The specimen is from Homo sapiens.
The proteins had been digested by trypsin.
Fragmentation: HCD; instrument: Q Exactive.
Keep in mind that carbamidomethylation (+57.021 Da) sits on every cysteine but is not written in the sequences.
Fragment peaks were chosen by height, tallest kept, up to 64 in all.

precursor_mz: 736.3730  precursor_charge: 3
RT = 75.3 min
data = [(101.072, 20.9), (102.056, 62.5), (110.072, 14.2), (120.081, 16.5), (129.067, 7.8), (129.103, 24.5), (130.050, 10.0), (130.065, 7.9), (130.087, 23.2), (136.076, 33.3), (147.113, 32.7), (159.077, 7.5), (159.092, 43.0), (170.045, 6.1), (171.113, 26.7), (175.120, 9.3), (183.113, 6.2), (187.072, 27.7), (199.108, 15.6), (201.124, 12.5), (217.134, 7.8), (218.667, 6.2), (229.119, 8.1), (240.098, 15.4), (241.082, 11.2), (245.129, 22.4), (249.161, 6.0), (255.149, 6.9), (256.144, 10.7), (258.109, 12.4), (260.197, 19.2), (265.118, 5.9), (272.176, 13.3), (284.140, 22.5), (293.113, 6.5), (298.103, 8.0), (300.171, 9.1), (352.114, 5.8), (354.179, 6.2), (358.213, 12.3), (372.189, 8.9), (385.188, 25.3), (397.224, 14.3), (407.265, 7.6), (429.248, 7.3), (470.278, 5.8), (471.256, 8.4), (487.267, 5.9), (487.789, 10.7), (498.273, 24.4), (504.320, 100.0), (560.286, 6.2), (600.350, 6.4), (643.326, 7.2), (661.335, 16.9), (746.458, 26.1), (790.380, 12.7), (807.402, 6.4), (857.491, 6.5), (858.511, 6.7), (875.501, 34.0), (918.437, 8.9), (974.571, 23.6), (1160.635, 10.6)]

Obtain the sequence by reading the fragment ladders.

Neutral mass 2206.097 Da (precursor m/z 736.3730, 3+).

From a start of water plus a proton (19.018), the y ions read from the C-terminal end:
y1 147.113: +128.095 = K
y2 260.197: +113.084 = L/I
y3 407.265: +147.068 = F
y4 504.320: +97.055 = P
y ion 746.458: +242.138 = a gap, perhaps E + L/I, or K + N
y ion 875.501: +129.043 = E
y ion 974.571: +99.070 = V
y ion 1160.635: +186.064 = a gap, perhaps W, or A + D, or E + G
From the final y ion to the full peptide (MH+): 1046.47 = a gap, left open

b ions, from the N-terminus, starting at a proton (1.007):
b2 199.108: +198.101 = a gap, perhaps P + T
b3 385.188: +186.080 = W
b4 498.273: +113.085 = L/I
b5 661.335: +163.062 = Y
b6 790.380: +129.045 = E
b7 918.437: +128.057 = Q

Across the two ladders, b 918.437 to the complement of y 1160.635: 129.04 = E

Combined: [198.101]WLYEQE[186.064]VE[242.138]PFLK. These steps give only the mass of each gap. Mass does not tell L from I, so L stands for either.

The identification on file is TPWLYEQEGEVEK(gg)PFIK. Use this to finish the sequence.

TP accounts for the 198.101 gap (calc. 198.100).
GE accounts for the 186.064 gap (calc. 186.064).
K(gg) accounts for the 242.138 gap (calc. 242.138).
The whole peptide comes to 2206.095 Da, against 2206.097 measured.

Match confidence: 99%
Explained peaks: {"147.113": "y1", "260.197": "y2", "407.265": "y3", "504.320": "y4", "746.458": "y5", "875.501": "y6", "974.571": "y7", "487.789": "y7++", "1160.635": "y9", "199.108": "b2", "385.188": "b3", "498.273": "b4", "661.335": "b5", "790.380": "b6", "918.437": "b7", "129.103": "y1-H2O", "130.087": "y1-NH3", "857.491": "y6-H2O", "429.248": "y6-H2O++", "643.326": "b5-H2O", "171.113": "a2", "470.278": "a4", "159.077": "internal EG-CO", "187.072": "internal EG", "201.124": "internal EV-CO", "217.134": "internal PF-CO", "229.119": "internal EV", "240.098": "internal EQ-H2O", "245.129": "internal PF", "256.144": "internal PW-CO", "258.109": "internal EQ", "265.118": "internal YE-CO", "272.176": "internal WL-CO", "284.140": "internal PW", "293.113": "internal YE", "300.171": "internal WL", "354.179": "internal EK(gg)-H2O", "358.213": "internal PFI", "372.189": "internal EK(gg)", "397.224": "internal PWL", "471.256": "internal VEK(gg)", "487.267": "internal K(gg)PF", "560.286": "internal PWLY", "600.350": "internal K(gg)PFI", "101.072": "imm(Q)", "102.056": "imm(E)", "120.081": "imm(F)", "136.076": "imm(Y)", "159.092": "imm(W)"}